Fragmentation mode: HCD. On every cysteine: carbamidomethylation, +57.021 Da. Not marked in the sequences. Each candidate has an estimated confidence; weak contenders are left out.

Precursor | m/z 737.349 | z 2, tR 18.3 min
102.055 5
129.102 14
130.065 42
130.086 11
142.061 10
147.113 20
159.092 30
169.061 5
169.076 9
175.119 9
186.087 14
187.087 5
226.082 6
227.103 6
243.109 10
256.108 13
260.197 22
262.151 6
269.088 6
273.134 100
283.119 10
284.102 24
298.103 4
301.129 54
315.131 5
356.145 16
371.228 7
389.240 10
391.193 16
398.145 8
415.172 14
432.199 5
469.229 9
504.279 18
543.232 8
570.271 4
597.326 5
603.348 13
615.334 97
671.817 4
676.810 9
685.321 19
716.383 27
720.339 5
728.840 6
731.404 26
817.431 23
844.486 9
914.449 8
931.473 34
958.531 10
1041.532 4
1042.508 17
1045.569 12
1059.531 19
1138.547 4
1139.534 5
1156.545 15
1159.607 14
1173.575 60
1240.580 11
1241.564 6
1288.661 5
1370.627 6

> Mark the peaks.
102.055 immonium E; 129.102 y1-H2O; 130.086 y1-NH3; 147.113 y1; 159.092 immonium W; 227.103 internal PE; 243.109 internal NQ; 260.197 y2; 273.134 a2; 283.119 b2-H2O; 284.102 b2-NH3; 301.129 b2; 356.145 internal PEE; 371.228 y3-H2O; 389.240 y3; 398.145 b3-NH3; 415.172 b3; 469.229 internal PEEL; 543.232 b4; 597.326 y5-H2O; 615.334 y5; 671.817 y11-NH3²⁺; 716.383 y6; 728.840 precursor-NH3²⁺; 817.431 y7; 914.449 y8-NH3; 931.473 y8; 1042.508 y9-NH3; 1059.531 y9; 1156.545 y10-NH3; 1173.575 y10

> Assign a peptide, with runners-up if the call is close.
NWNQNTTPEELK (99%)

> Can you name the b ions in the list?
b2, b3 and b4.

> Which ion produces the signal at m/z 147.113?
The peak at m/z 147.113 belongs to y1, i.e. the last residue (K), charge 1+.